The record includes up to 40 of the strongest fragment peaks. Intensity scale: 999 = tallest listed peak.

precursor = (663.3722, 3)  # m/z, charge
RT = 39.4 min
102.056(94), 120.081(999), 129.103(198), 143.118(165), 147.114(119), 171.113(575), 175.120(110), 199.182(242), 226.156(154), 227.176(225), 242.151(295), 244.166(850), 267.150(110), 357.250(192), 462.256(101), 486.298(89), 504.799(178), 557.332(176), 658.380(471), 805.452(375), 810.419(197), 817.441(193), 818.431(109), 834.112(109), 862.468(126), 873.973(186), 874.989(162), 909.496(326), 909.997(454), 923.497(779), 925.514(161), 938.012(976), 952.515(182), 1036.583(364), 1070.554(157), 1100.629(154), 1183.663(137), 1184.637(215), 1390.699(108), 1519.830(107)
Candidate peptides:
  IGALARPEDIFFTAELPK, probability 0.99
Modifications: none | Monoisotopic mass: 1987.0779 Da | Explained intensity: 77% | Backbone bonds with an ion: 13 of 17 | Observed mass: 1987.095 Da
Interpreted peaks: 120.081 [immonium F] | 938.012 [y17^2+] | 244.166 [y2] | 923.497 [b9] | 171.113 [b2] | 658.380 [y6] | 909.997 [y16^2+ isotope] | 805.452 [y7] | 1036.583 [b10] | 909.496 [y16^2+] | 242.151 [b3] | 129.103 [y1-18] | 817.441 [y14^2+] | 357.250 [y3] | 873.973 [y15^2+] | 952.515 [y8] | 557.332 [y5] | 143.118 [a2] | 226.156 [y2-18] | 1183.663 [b11] | 147.114 [y1] | 462.256 [b9^2+] | 102.056 [immonium E] | 486.298 [y4]

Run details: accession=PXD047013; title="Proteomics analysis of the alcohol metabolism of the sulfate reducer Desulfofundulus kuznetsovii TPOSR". Derived from Desulfofundulus sp. TPOSR. Digestion enzyme: trypsin. Fragmentation by HCD; spectra measured on Orbitrap Exploris 480.